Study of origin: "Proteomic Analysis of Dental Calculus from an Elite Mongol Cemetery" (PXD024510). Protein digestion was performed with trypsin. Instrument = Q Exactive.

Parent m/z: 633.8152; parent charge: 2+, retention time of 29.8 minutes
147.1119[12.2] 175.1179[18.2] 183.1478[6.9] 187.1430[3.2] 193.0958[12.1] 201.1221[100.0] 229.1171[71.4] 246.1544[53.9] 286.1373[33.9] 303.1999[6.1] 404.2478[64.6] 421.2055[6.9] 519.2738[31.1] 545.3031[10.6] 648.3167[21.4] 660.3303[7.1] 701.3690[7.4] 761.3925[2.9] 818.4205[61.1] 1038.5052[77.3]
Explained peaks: 147.1119 = y1+ +K; 303.1999 = y3+ +GV; 404.2478 = y4+ +T; 519.2738 = y5+ +N[Deamidated]; 648.3167 = y6+ +E; 761.3925 = y7+ +L; 818.4205 = y8+ +G; 1038.5052 = y10+ +GY; 229.1171 = b2+ +VE; 286.1373 = b3+ +G; 201.1221 = a2+
Interpretation: VEGYGLEN[Deamidated]TGVK, very strong
Modifications: deamidation on N8
Calculated mass: 1265.6139 Da
Error: +1.5 ppm
Backbone bonds with an ion: 9 of 11
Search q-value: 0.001
Order taken from the database: V1-E2, G10-V11